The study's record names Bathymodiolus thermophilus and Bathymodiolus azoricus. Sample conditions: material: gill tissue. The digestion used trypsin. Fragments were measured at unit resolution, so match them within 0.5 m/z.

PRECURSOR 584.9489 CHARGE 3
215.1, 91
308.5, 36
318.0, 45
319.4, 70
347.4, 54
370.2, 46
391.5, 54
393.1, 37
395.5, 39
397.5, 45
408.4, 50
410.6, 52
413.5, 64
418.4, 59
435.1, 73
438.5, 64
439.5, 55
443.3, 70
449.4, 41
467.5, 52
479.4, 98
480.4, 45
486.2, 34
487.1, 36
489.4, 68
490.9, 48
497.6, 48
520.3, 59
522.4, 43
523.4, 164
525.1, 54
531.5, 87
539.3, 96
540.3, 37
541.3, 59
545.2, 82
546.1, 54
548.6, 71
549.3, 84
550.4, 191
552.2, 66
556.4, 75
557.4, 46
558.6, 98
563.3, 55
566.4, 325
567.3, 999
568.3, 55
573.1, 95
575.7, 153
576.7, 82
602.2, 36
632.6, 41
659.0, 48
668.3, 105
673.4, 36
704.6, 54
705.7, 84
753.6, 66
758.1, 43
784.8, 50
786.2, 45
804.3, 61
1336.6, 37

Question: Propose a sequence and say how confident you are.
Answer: EDVFEALEEAMAVATK (confidence 0.99)

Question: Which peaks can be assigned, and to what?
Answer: {"y11++ or b10++": 567.3, "b12++": 668.3, "y10++ or b9++": 531.5, "y13++": 705.7, "y5": 489.4, "b7": 804.3, "y4": 418.4}

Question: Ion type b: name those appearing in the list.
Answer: b7 and b12.

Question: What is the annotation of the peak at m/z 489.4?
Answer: m/z 489.4 corresponds to y5, i.e. the last 5 residues (AVATK), charge 1+.